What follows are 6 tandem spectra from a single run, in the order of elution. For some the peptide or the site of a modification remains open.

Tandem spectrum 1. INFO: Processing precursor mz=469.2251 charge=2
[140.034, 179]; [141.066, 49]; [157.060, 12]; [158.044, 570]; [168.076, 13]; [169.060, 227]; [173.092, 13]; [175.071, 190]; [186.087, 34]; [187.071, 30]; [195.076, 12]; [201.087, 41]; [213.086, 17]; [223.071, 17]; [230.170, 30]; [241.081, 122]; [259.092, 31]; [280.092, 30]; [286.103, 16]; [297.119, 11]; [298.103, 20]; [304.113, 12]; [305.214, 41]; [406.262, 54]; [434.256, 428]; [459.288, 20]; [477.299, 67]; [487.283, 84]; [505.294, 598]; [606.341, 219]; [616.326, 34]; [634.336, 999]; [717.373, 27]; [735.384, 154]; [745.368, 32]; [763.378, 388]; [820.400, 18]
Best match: no confident match
Measured neutral mass: 936.436 Da

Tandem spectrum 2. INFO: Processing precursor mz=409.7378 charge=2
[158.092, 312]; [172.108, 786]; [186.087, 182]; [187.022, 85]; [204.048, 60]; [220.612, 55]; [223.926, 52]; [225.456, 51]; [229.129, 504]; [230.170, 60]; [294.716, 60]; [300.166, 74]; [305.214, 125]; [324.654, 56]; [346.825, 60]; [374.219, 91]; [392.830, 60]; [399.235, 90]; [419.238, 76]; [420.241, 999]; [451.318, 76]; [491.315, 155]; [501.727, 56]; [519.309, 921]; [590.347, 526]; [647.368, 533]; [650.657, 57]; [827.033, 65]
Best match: unidentified
Measured neutral mass: 817.461 Da

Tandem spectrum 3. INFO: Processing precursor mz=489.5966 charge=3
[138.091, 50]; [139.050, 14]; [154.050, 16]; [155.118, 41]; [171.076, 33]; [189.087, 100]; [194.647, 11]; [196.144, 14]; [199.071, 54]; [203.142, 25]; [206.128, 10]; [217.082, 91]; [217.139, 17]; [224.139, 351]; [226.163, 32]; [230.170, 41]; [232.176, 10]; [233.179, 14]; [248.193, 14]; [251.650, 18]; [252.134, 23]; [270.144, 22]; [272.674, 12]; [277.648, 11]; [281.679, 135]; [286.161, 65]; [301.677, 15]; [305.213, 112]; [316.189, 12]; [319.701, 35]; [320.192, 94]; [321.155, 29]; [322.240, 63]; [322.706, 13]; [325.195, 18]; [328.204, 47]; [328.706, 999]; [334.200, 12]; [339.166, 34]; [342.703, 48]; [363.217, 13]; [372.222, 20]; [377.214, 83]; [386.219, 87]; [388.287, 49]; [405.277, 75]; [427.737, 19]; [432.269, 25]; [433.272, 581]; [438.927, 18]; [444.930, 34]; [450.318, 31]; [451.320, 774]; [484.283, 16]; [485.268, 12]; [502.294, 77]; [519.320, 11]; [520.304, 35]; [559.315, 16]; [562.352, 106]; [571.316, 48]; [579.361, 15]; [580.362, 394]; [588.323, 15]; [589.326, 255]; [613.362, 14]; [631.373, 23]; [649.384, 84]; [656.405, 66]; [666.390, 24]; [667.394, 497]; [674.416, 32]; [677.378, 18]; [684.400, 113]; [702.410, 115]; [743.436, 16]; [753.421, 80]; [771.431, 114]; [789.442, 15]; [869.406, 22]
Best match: (tmtpro)-QSS(ph)LSEK(tmtpro) (fair, 80%) or (tmtpro)-QS(ph)SLSEK(tmtpro) (speculative, 20%)
These differ only in where the modification sits.
Measured neutral mass: 1465.768 Da
Ions assigned under the best match: 451.320 -> y1, 433.272 -> b1, 667.394 -> y3, 580.362 -> y2, 589.326 -> b3-H3PO4, 281.679 -> y2-H2O²⁺, 702.410 -> b4-H3PO4, 305.213 -> cleaved tag, 562.352 -> y2-H2O, 189.087 -> SE-CO internal, 217.082 -> SE internal, 649.384 -> y3-H2O, 502.294 -> b2-H2O, 405.277 -> a1, 199.071 -> SE-H2O internal, 520.304 -> b2, 226.163 -> y1²⁺, 869.406 -> b5-H2O, 325.195 -> y3-H2O²⁺, 789.442 -> b5-H3PO4, 334.200 -> y3²⁺

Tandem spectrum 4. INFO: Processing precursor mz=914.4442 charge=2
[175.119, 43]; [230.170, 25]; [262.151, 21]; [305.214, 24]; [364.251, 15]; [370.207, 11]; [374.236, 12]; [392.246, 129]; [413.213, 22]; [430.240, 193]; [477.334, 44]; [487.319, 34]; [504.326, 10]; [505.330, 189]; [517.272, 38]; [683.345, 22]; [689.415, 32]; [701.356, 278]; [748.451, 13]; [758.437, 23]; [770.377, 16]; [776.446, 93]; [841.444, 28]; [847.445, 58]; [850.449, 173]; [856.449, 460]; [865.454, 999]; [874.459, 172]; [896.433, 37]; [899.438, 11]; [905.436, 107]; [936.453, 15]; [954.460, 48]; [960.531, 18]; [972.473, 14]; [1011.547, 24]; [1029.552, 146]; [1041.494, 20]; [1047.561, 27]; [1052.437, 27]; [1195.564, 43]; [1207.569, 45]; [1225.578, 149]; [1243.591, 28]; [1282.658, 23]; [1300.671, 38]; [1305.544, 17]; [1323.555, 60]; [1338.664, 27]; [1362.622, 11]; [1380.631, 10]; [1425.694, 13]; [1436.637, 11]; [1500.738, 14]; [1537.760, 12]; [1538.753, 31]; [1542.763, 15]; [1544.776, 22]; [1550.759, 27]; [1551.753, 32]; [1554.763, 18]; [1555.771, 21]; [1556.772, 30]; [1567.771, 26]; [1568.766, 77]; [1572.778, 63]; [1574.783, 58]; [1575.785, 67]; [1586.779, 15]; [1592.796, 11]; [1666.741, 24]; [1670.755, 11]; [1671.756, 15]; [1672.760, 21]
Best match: (tmtpro)-SLPSSPSS(ph)PSSPASR (good, 95%)
Molecular formula: C67[13C]7H124N19[15N]2O30P | Calculated monoisotopic mass: 1826.8736 Da | Measured neutral mass: 1826.874 Da | Residues the ladder does not order: P3-S4, P6-S7, P9-S10, P12-A13
Ions assigned: 865.454 -> precursor-H3PO4²⁺, 701.356 -> y7, 430.240 -> y4, 505.330 -> b2, 1225.578 -> y13-H3PO4, 1029.552 -> b8-H3PO4, 392.246 -> b1, 905.436 -> precursor-H2O²⁺, 776.446 -> b5, 1323.555 -> y13, 954.460 -> y10-H3PO4, 477.334 -> a2, 175.119 -> y1, 1300.671 -> b11-H3PO4, 517.272 -> y5, 487.319 -> b2-H2O, 689.415 -> b4, 1338.664 -> y14-H3PO4, 1052.437 -> y10, 305.214 -> cleaved tag, 758.437 -> b5-H2O, 413.213 -> y4-NH3, 683.345 -> y7-H2O, 262.151 -> y2, 1041.494 -> y11-H3PO4, 960.531 -> b7, 1305.544 -> y13-H2O, 770.377 -> y8-H3PO4, 364.251 -> a1, 748.451 -> a5, 1436.637 -> y14, 1380.631 -> b11-H2O

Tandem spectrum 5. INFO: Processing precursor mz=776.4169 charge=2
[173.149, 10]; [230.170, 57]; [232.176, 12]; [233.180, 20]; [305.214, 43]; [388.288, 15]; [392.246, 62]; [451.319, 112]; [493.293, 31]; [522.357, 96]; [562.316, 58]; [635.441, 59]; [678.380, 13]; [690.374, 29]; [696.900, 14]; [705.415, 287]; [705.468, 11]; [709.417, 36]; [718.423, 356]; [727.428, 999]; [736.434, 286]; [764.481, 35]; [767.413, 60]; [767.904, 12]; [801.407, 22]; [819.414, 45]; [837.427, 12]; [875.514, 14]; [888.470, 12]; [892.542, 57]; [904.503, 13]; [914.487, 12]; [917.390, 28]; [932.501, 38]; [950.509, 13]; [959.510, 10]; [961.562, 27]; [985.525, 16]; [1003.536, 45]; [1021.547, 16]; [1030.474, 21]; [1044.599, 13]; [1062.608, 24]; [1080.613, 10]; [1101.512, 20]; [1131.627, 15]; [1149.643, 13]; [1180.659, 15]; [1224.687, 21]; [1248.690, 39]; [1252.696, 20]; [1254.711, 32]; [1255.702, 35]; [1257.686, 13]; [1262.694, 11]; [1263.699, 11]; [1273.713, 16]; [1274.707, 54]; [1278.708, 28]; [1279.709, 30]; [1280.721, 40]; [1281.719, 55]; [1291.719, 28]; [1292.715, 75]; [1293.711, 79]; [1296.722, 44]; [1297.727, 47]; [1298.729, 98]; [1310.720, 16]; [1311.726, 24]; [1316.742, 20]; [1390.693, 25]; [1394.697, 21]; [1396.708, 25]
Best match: (tmtpro)-STS(ph)QELAK(tmtpro) (firm, 98%)
Molecular formula: C51[13C]14H113N12[15N]4O24P | Calculated monoisotopic mass: 1550.8202 Da | Measured neutral mass: 1550.819 Da | Residues the ladder does not order: none
Ions assigned: 727.428 -> precursor-H3PO4²⁺, 451.319 -> y1, 522.357 -> y2, 392.246 -> b1, 767.413 -> precursor-H2O²⁺, 635.441 -> y3, 562.316 -> b3-H3PO4, 892.542 -> y5, 819.414 -> b5-H3PO4, 1003.536 -> b7-H3PO4, 305.214 -> cleaved tag, 932.501 -> b6-H3PO4, 764.481 -> y4, 493.293 -> b2, 690.374 -> b4-H3PO4, 917.390 -> b5, 961.562 -> y6-H3PO4, 1062.608 -> y7-H3PO4, 1030.474 -> b6, 1101.512 -> b7, 875.514 -> y5-NH3, 767.904 -> precursor-NH3²⁺

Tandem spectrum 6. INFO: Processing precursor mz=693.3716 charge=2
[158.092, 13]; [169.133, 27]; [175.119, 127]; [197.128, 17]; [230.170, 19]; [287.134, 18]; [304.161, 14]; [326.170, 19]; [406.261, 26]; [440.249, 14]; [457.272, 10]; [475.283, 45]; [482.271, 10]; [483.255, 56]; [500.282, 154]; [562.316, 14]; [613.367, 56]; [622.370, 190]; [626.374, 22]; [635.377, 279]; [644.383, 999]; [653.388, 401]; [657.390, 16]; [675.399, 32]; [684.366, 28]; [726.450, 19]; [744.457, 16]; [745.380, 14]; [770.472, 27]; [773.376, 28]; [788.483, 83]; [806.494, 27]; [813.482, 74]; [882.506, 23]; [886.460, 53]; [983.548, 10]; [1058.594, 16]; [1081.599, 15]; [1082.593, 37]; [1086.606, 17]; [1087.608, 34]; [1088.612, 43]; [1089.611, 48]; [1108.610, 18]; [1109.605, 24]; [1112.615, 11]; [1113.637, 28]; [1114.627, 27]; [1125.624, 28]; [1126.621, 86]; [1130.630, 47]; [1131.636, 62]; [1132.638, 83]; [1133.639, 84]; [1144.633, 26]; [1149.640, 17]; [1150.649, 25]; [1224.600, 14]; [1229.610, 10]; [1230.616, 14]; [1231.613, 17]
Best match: (tmtpro)-TS(ph)SIIPVER (good, 90%) or (tmtpro)-TSS(ph)IIPVER (speculative, 5%)
These differ only in where the modification sits.
Molecular formula: C51[13C]7H102N13[15N]2O21P | Calculated monoisotopic mass: 1384.7288 Da | Measured neutral mass: 1384.729 Da | Residues the ladder does not order: P6-V7
Ions assigned under the best match: 644.383 -> precursor-H3PO4²⁺, 500.282 -> y4, 175.119 -> y1, 788.483 -> b5-H3PO4, 813.482 -> y7, 613.367 -> y5, 483.255 -> y4-NH3, 886.460 -> b5, 475.283 -> b2-H3PO4, 675.399 -> b4-H3PO4, 773.376 -> b4, 1113.637 -> b8-H3PO4, 684.366 -> precursor-H2O²⁺, 169.133 -> PV-CO internal, 406.261 -> b1, 882.506 -> y8-H3PO4, 726.450 -> y6, 326.170 -> PVE internal, 287.134 -> y2-NH3, 197.128 -> PV internal, 562.316 -> b3-H3PO4, 745.380 -> a4, 304.161 -> y2, 158.092 -> y1-NH3, 482.271 -> y4-H2O

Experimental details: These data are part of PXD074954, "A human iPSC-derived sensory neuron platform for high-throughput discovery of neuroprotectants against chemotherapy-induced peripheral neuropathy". The origin of the sample is Homo sapiens. Sample details: run type: fraction series; extract: Fe-NTA phosphopeptide enrichment; fraction: 16. Digestion was done with trypsin. The instrument in this experiment was Orbitrap Ascend; ions were fragmented by HCD.